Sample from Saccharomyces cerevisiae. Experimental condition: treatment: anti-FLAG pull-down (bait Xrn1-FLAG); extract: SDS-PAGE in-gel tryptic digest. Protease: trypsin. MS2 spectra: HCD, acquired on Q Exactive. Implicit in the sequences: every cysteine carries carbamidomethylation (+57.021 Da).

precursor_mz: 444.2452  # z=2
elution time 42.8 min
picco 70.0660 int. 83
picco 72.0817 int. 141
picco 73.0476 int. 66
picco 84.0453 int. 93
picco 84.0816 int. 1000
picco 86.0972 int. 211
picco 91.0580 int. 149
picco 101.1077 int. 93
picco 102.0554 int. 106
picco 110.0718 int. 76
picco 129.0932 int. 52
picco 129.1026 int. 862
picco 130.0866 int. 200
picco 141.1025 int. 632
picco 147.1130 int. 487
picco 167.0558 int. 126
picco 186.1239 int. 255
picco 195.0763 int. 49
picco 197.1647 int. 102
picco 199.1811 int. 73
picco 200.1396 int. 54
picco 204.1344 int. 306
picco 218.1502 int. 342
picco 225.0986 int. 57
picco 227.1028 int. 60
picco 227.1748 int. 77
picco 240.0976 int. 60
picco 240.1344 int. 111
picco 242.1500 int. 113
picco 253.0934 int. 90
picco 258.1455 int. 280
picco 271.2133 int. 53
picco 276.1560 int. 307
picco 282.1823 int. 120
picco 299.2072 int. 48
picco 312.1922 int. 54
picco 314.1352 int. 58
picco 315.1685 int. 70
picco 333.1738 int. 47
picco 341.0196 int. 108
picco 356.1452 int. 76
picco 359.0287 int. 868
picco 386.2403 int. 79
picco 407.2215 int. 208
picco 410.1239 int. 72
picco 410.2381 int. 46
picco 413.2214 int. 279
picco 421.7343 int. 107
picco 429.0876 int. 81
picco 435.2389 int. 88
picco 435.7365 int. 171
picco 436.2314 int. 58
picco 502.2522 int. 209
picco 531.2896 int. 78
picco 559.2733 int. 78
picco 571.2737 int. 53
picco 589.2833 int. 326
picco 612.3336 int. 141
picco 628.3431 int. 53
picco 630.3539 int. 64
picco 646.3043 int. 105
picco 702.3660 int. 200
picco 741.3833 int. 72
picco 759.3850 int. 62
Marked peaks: 70.0660 = Imm-P | 84.0453 = Imm-E-H2O | 84.0816 = Imm-K-NH3 | 86.0972 = Imm-L/I | 101.1077 = a1 | 102.0554 = Imm-E | 129.1026 = y1-H2O | 130.0866 = y1-NH3 | 147.1130 = y1 | 186.1239 = b2 | 258.1455 = y2-H2O | 271.2133 = a3 | 276.1560 = y2 | 282.1823 = b3-NH3 | 299.2072 = b3 | 312.1922 = internal LTP | 314.1352 = internal TPD | 435.2389 = precursor-H2O 2+ | 435.7365 = precursor-NH3 2+ | 571.2737 = y5-H2O | 589.2833 = y5 | 612.3336 = b6 | 702.3660 = y6 | 741.3833 = b7 | 759.3850 = y7
Peptide: KGLTPDEK
Estimated confidence: 98%
Elemental formula: C38H66N10O14; Explained intensity: 50%; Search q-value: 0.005; Source protein: Protein translocation protein SEC63 (SEC63, P14906); Position in protein: 159-166; Neutral mass: 886.476 Da; Residues whose order the peaks leave open: T4-D6